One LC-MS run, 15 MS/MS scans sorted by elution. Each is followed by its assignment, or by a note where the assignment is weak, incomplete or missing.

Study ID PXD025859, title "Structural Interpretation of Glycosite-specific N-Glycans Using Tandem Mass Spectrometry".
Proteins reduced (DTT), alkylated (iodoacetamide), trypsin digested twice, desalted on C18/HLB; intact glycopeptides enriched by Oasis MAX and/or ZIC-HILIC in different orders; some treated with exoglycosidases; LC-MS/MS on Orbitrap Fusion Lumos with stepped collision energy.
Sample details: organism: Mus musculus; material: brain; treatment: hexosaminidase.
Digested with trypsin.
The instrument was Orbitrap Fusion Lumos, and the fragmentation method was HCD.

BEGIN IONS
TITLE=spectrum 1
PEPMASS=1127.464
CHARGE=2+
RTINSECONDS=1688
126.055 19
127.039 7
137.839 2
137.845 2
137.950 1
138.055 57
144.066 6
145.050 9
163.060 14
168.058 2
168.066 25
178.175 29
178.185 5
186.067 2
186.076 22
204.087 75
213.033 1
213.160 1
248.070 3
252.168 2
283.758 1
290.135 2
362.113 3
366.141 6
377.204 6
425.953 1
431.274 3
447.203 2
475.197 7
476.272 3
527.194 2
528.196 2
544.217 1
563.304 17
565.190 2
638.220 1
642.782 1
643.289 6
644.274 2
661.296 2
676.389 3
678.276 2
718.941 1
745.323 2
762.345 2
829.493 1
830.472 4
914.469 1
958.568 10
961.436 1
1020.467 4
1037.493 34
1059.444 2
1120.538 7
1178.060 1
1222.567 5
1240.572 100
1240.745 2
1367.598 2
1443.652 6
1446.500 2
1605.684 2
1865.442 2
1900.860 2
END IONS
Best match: SC(cam)N(HexNAc2Hex5)ISVTEK - 90%
Molecular formula: C87H148N14O52S
Monoisotopic mass: 2252.9088 Da
Measured neutral mass: 2252.913 Da
Interpreted peaks: 138.055 HexNAc fragment, 144.066 HexNAc fragment, 168.066 HexNAc-2H2O, 186.076 HexNAc-H2O, 204.087 HexNAc, 248.070 b2, 362.113 b3, 366.141 HexHexNAc, 377.204 y3, 447.203 a4, 475.197 b4, 476.272 y4, 528.196 Hex2HexNAc, 544.217 b5-H2O, 563.304 y5, 643.289 b6-H2O, 644.274 b6-NH3, 661.296 b6, 676.389 y6, 745.323 b7-NH3, 762.345 b7, 1037.493 Y0, 1240.572 Y1, 1443.652 Y2

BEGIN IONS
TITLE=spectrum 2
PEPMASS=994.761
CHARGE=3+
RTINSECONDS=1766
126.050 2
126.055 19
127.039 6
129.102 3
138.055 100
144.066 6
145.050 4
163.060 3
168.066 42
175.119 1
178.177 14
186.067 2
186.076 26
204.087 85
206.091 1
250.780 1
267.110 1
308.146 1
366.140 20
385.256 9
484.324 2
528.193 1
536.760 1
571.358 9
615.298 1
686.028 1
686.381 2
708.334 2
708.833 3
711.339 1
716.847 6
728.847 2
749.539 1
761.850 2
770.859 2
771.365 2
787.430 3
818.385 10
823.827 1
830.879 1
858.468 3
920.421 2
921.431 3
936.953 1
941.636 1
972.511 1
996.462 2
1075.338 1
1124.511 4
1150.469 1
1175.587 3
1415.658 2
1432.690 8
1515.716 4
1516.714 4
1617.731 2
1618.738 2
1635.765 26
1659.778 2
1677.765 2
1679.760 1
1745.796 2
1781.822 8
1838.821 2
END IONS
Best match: GC(cam)KDNATDSVPLR with an N-glycan of about 1550 Da, composition not settled - 90%
Measured neutral mass: 2981.261 Da
Interpreted peaks: 138.055 HexNAc fragment, 144.066 HexNAc fragment, 168.066 HexNAc-2H2O, 175.119 y1, 186.076 HexNAc-H2O, 204.087 HexNAc, 366.140 HexHexNAc, 385.256 y3, 484.324 y4, 528.193 Hex2HexNAc, 571.358 y5, 686.381 y6, 716.847 Y0²⁺, 787.430 y7, 818.385 Y1²⁺, 858.468 y8, 972.511 y9, 1432.690 Y0, 1635.765 Y1, 1781.822 Y1+Fuc

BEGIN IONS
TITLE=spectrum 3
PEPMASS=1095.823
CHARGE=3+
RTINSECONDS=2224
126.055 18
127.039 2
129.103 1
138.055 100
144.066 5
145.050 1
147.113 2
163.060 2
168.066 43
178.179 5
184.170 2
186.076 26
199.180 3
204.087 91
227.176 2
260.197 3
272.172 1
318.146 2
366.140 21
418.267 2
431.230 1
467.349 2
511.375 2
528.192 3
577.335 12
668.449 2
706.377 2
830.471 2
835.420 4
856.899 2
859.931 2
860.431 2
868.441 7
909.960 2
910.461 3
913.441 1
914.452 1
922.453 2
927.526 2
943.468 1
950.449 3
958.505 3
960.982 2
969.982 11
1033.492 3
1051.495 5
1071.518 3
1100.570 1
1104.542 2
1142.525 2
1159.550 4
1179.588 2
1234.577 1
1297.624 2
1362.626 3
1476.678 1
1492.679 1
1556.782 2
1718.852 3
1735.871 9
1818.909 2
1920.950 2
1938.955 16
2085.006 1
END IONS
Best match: IISENKTDEEPGYIK carrying about 1550 Da of N-glycan of unsettled composition - 90%
Measured neutral mass: 3284.447 Da
Interpreted peaks: 129.103 y1-H2O, 138.055 HexNAc fragment, 144.066 HexNAc fragment, 147.113 y1, 168.066 HexNAc-2H2O, 186.076 HexNAc-H2O, 199.180 a2, 204.087 HexNAc, 227.176 b2, 260.197 y2, 318.146 internal PGY, 366.140 HexHexNAc, 431.230 internal PGYI, 528.192 Hex2HexNAc, 577.335 y5, 706.377 y6, 835.420 y7, 868.441 Y0²⁺, 950.449 y8, 969.982 Y1²⁺, 1033.492 y9-H2O, 1051.495 y9, 1071.518 Y2²⁺, 1142.525 b10-NH3, 1159.550 b10, 1179.588 y10, 1476.678 b13, 1492.679 y13-NH3, 1735.871 Y0, 1938.955 Y1, 2085.006 Y1+Fuc

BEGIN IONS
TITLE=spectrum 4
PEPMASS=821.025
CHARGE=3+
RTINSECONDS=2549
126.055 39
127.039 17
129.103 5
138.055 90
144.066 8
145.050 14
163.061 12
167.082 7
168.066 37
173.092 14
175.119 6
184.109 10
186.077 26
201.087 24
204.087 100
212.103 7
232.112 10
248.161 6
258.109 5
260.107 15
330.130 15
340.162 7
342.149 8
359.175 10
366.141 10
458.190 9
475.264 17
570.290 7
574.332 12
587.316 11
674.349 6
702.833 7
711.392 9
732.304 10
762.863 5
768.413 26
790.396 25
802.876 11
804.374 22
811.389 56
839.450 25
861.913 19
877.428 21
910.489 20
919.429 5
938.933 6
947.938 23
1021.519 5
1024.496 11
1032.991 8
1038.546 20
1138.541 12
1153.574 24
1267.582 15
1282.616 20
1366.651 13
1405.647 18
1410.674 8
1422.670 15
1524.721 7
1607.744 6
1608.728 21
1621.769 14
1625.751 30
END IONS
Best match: QMVENFSPNQTK carrying about 1038 Da of N-glycan of unsettled composition - 90%
Measured neutral mass: 2460.053 Da
Interpreted peaks: 129.103 y1-H2O, 138.055 HexNAc fragment, 144.066 HexNAc fragment, 168.066 HexNAc-2H2O, 186.077 HexNAc-H2O, 204.087 HexNAc, 232.112 a2, 248.161 y2, 260.107 b2, 340.162 internal PNQ, 342.149 b3-NH3, 359.175 b3, 366.141 HexHexNAc, 570.290 y5-NH3, 587.316 y5, 674.349 y6, 732.304 b6-NH3, 1422.670 Y0, 1625.751 Y1

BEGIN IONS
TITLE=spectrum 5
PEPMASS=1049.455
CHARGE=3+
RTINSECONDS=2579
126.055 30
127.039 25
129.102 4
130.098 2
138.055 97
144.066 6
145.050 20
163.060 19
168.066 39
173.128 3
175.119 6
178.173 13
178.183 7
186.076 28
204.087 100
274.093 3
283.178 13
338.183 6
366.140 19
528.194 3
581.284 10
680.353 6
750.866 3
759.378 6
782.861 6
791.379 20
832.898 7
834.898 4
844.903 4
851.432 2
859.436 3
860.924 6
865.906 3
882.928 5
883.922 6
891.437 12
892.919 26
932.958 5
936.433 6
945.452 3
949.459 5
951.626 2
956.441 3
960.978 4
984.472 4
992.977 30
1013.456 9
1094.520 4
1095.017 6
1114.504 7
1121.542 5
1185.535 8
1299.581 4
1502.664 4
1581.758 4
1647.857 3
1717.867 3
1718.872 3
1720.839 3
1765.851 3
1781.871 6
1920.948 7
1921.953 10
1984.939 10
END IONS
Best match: ISPGKNATGM(ox)EVGWYR with an N-glycan of about 1362 Da, composition not settled, taking the precursor as the M+2 isotope peak - 90%
Measured neutral mass: 3145.343 Da
Interpreted peaks: 138.055 HexNAc fragment, 144.066 HexNAc fragment, 168.066 HexNAc-2H2O, 173.128 a2, 175.119 y1, 186.076 HexNAc-H2O, 204.087 HexNAc, 283.178 internal PGK, 338.183 y2, 366.140 HexHexNAc, 528.194 Hex2HexNAc, 581.284 y4, 680.353 y5, 759.378 y14-CH4SO²⁺, 782.861 y14-NH3²⁺, 791.379 y14²⁺, 834.898 y15²⁺, 891.437 Y0²⁺, 949.459 y8-CH4SO, 956.441 y7, 992.977 Y1²⁺, 1013.456 y8, 1094.520 Y2²⁺, 1095.017 Y2²⁺ iso1, 1114.504 y9, 1121.542 y10-CH4SO, 1185.535 y10, 1299.581 y11, 1581.758 y14, 1781.871 Y0, 1984.939 Y1

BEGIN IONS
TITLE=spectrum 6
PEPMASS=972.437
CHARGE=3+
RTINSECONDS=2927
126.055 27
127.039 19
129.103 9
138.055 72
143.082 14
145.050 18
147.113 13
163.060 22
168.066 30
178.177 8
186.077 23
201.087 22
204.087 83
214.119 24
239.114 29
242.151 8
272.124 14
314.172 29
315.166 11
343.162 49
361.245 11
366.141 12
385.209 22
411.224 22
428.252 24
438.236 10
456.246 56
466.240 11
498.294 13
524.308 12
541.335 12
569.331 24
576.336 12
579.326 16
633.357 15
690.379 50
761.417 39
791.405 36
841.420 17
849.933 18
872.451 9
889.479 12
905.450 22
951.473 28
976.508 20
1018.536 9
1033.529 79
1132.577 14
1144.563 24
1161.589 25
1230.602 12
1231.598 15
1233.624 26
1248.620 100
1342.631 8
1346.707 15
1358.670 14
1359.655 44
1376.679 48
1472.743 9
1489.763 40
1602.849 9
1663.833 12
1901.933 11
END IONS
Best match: THN(HexNAc2Hex5)LTNLNPDLQYR - 90%
Molecular formula: C119H191N25O59
Monoisotopic mass: 2914.2714 Da
Measured neutral mass: 2914.289 Da
Interpreted peaks: 138.055 HexNAc fragment, 168.066 HexNAc-2H2O, 186.077 HexNAc-H2O, 204.087 HexNAc, 239.114 b2, 366.141 HexHexNAc, 466.240 b4, 579.326 y4, 791.405 y6, 849.933 Y0²⁺, 905.450 y7, 951.473 Y1²⁺, 1018.536 y8, 1132.577 y9, 1233.624 b11, 1346.707 y11, 1901.933 Y1

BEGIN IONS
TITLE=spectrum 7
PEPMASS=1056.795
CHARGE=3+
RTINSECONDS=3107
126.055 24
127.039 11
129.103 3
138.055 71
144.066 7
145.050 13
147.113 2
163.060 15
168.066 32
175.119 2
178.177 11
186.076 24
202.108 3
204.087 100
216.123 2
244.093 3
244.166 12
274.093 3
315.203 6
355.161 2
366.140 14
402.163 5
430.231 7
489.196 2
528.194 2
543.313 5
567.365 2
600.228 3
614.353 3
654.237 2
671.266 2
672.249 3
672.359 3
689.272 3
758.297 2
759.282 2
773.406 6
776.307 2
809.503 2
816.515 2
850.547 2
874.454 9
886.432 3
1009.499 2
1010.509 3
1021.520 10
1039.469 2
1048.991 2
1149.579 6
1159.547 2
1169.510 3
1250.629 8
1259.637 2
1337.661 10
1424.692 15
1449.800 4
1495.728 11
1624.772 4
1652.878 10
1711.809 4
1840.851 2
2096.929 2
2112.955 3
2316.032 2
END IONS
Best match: GTNESEASSTQFTTEIDAPK with an N-glycan of about 1054 Da, composition not settled, taking the precursor as the M+1 isotope peak - 90%
Measured neutral mass: 3167.363 Da
Interpreted peaks: 129.103 y1-H2O, 138.055 HexNAc fragment, 144.066 HexNAc fragment, 147.113 y1, 168.066 HexNAc-2H2O, 186.076 HexNAc-H2O, 204.087 HexNAc, 244.093 internal NE, 244.166 y2, 315.203 y3, 366.140 HexHexNAc, 402.163 b4, 430.231 y4, 489.196 b5, 528.194 Hex2HexNAc, 543.313 y5, 600.228 b6-H2O, 671.266 b7-H2O, 672.249 b7-NH3, 672.359 y6, 689.272 b7, 758.297 b8-H2O, 759.282 b8-NH3, 773.406 y7, 776.307 b8, 874.454 y8, 1021.520 y9, 1149.579 y10, 1250.629 y11, 1337.661 y12, 1424.692 y13, 1495.728 y14, 1624.772 y15, 1711.809 y16, 1840.851 y17, 2112.955 Y0, 2316.032 Y1

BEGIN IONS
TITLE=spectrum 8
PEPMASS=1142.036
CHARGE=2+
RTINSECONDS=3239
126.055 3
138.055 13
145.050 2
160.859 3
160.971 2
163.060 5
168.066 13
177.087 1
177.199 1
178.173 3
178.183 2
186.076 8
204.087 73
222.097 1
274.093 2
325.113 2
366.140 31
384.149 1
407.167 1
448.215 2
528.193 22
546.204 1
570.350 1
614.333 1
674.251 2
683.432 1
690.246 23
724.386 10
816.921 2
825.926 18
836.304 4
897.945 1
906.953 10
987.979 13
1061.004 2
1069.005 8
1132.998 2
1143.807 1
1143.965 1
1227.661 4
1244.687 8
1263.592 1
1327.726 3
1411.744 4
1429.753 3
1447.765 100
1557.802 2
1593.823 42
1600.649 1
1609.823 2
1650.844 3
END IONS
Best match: IETILLN(HexNAc2Hex3Fuc1)GTDR - 90%
Molecular formula: C93H159N17O48
Monoisotopic mass: 2282.0523 Da
Measured neutral mass: 2282.057 Da
Interpreted peaks: 138.055 HexNAc fragment, 168.066 HexNAc-2H2O, 186.076 HexNAc-H2O, 204.087 HexNAc, 366.140 HexHexNAc, 448.215 y4, 528.193 Hex2HexNAc, 570.350 b5, 683.432 b6, 724.386 Y1²⁺, 825.926 Y2²⁺, 906.953 Y3²⁺, 987.979 Y4²⁺, 1069.005 Y5²⁺, 1244.687 Y0, 1447.765 Y1, 1593.823 Y1+Fuc, 1650.844 Y2

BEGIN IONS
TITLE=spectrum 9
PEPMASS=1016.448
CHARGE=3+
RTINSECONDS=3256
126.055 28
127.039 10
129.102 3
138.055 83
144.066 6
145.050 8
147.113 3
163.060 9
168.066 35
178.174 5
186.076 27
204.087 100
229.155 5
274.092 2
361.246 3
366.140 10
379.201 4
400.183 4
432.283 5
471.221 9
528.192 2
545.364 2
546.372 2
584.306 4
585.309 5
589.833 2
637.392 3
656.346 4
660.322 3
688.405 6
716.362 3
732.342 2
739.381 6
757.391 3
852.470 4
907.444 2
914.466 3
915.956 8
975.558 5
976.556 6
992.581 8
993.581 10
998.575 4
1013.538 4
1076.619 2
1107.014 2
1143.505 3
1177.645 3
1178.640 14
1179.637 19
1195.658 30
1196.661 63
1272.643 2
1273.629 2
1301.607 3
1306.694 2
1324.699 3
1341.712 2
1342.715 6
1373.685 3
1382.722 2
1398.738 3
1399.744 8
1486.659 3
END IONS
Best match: unidentified
Measured neutral mass: 3046.322 Da

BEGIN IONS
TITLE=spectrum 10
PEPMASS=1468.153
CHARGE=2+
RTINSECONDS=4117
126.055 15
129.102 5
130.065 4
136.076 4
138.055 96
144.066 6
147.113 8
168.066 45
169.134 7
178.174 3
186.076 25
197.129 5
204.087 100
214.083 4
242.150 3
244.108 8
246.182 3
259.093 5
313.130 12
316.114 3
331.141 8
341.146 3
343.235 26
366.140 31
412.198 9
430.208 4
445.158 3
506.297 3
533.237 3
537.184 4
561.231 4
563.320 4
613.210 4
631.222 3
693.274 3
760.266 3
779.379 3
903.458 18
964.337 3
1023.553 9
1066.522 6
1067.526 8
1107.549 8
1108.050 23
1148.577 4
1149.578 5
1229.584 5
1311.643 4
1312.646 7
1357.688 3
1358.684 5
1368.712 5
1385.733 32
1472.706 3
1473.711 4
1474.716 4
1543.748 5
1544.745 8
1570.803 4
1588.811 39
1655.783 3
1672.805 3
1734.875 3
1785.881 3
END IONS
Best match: unidentified
Measured neutral mass: 2934.291 Da

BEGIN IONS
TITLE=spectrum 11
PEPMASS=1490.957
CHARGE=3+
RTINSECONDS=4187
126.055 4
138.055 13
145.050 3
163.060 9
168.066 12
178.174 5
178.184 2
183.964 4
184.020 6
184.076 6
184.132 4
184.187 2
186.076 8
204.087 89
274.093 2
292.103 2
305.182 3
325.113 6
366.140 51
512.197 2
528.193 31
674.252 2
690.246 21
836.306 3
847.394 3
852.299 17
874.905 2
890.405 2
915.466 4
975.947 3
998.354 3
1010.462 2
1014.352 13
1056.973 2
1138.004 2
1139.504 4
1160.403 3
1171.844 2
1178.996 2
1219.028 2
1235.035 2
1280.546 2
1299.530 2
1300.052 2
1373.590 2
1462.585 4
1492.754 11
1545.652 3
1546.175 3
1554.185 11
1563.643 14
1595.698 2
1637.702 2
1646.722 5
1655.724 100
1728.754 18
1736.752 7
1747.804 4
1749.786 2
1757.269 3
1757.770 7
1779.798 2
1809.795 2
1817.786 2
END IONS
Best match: LQAQDSGFYEC(cam)YTPSTDTQYLGN(HexNAc2Hex5Fuc1)YSAK picked at isotope +1 - 90%
Molecular formula: C188H281N35O88S
Monoisotopic mass: 4468.8310 Da
Measured neutral mass: 4469.849 Da (M+1 peak)
Interpreted peaks: 138.055 HexNAc fragment, 168.066 HexNAc-2H2O, 186.076 HexNAc-H2O, 204.087 HexNAc, 305.182 y3, 366.140 HexHexNAc, 512.197 HexHexNAcFuc, 528.193 Hex2HexNAc, 847.394 b8, 915.466 y8, 1010.462 b9, 1139.504 b10, 1171.844 Y2³⁺, 1299.530 b11, 1462.585 b12, 1545.652 b13-H2O, 1554.185 Y0²⁺, 1563.643 b13, 1655.724 Y1²⁺, 1728.754 Y1+Fuc²⁺, 1757.269 Y2²⁺, 1757.770 Y2²⁺ iso1

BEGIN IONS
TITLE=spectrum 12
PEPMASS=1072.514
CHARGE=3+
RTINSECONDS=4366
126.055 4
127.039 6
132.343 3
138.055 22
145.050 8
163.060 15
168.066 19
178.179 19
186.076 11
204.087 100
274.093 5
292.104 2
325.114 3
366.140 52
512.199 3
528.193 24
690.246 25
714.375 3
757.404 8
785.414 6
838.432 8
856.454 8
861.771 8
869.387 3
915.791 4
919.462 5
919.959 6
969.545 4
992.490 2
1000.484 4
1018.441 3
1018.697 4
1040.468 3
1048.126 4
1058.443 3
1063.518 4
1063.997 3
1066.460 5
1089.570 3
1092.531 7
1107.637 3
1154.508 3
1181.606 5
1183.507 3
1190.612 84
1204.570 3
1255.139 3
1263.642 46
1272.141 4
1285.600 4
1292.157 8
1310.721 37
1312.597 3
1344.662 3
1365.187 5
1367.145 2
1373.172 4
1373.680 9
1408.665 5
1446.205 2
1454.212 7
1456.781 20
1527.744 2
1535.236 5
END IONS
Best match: ELSQWHNLTVIAAEINNPK plus an N-glycan near 1038 Da; its composition is open - 90%
Measured neutral mass: 3214.520 Da
Interpreted peaks: 138.055 HexNAc fragment, 168.066 HexNAc-2H2O, 186.076 HexNAc-H2O, 204.087 HexNAc, 366.140 HexHexNAc, 512.199 HexHexNAcFuc, 528.193 Hex2HexNAc, 714.375 y6, 785.414 y7, 838.432 y8-H2O, 856.454 y8, 861.771 Y2³⁺, 915.791 Y3³⁺, 969.545 y9, 1092.531 b9-NH3, 1190.612 b10-H2O, 1263.642 Y1+Fuc²⁺, 1292.157 Y2²⁺, 1365.187 Y2+Fuc²⁺, 1373.172 Y3²⁺, 1373.680 Y3²⁺ iso1, 1454.212 Y4²⁺, 1535.236 Y5²⁺

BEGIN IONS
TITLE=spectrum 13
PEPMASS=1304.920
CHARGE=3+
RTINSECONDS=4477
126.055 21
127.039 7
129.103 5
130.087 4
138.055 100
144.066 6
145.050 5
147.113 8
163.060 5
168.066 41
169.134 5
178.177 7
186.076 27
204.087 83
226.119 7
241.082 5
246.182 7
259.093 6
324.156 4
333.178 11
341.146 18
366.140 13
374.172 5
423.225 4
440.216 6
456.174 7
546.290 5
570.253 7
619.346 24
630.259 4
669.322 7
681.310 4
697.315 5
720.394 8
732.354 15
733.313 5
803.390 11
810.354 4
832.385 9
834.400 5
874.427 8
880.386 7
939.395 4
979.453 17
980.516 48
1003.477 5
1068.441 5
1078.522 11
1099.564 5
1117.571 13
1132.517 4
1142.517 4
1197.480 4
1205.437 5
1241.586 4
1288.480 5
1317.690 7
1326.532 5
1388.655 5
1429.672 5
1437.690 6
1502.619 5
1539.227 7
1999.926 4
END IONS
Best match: VPGADTQYFVYSNDSIHPYTPFEVK plus an N-glycan near 1038 Da; its composition is open - 90%
Measured neutral mass: 3911.738 Da
Interpreted peaks: 129.103 y1-H2O, 130.087 y1-NH3, 138.055 HexNAc fragment, 144.066 HexNAc fragment, 147.113 y1, 168.066 HexNAc-2H2O, 169.134 a2, 186.076 HexNAc-H2O, 204.087 HexNAc, 226.119 internal PGA, 246.182 y2, 341.146 internal PGAD, 366.140 HexHexNAc, 374.172 internal PFE, 440.216 b5, 570.253 internal PGADTQ, 619.346 y5, 669.322 b7, 720.394 y6, 832.385 b8, 979.453 b9, 980.516 y8, 1078.522 b10, 1099.564 y9-H2O, 1117.571 y9, 1241.586 b11, 1317.690 y11, 1437.690 Y0²⁺, 1539.227 Y1²⁺

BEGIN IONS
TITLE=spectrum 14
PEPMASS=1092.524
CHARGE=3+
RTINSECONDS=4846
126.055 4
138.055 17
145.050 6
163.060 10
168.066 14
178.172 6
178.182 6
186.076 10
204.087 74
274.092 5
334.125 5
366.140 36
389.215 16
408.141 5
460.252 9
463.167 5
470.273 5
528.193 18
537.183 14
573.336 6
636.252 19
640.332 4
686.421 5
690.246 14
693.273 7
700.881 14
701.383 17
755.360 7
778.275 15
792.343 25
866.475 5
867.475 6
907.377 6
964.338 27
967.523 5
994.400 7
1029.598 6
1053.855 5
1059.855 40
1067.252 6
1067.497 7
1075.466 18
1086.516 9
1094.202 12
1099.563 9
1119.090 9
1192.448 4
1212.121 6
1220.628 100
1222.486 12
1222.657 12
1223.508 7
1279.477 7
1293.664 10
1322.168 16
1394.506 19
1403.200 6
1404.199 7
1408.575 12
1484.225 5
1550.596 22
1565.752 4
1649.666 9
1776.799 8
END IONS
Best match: LEPNSVDPEN(HexNAc2Hex3Fuc1)ITEILIANQK - 90%
Molecular formula: C137H227N27O64
Monoisotopic mass: 3274.5338 Da
Measured neutral mass: 3274.550 Da
Interpreted peaks: 138.055 HexNAc fragment, 168.066 HexNAc-2H2O, 186.076 HexNAc-H2O, 204.087 HexNAc, 366.140 HexHexNAc, 389.215 y3, 460.252 y4, 528.193 Hex2HexNAc, 573.336 y5, 640.332 b6, 686.421 y6, 755.360 b7, 1029.598 y9, 1119.090 Y0²⁺, 1220.628 Y1²⁺, 1293.664 Y1+Fuc²⁺, 1322.168 Y2²⁺, 1403.200 Y3²⁺, 1484.225 Y4²⁺

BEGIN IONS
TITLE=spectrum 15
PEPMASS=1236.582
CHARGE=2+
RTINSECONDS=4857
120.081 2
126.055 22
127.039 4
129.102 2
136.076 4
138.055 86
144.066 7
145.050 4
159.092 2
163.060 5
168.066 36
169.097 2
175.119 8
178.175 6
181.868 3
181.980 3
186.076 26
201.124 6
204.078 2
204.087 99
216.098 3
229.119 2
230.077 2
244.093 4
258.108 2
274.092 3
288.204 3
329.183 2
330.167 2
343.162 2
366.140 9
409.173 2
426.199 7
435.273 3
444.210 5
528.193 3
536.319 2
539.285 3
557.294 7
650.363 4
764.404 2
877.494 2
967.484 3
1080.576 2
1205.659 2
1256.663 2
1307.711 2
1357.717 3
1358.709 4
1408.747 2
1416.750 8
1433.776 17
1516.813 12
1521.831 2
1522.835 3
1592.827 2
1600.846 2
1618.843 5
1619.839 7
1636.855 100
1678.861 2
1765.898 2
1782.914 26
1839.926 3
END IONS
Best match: DITNLIN(HexNAc2Hex3Fuc1)NTFIR - 90%
Molecular formula: C103H170N20O49
Monoisotopic mass: 2471.1426 Da
Measured neutral mass: 2471.149 Da
Interpreted peaks: 120.081 immonium F, 138.055 HexNAc fragment, 144.066 HexNAc fragment, 168.066 HexNAc-2H2O, 175.119 y1, 186.076 HexNAc-H2O, 201.124 a2, 204.087 HexNAc, 216.098 internal TN, 229.119 b2, 288.204 y2, 329.183 internal ITN, 330.167 b3, 366.140 HexHexNAc, 426.199 b4-H2O, 435.273 y3, 444.210 b4, 528.193 Hex2HexNAc, 536.319 y4, 539.285 b5-H2O, 557.294 b5, 650.363 y5, 764.404 y6, 877.494 y7, 1205.659 y10, 1433.776 Y0, 1636.855 Y1, 1782.914 Y1+Fuc, 1839.926 Y2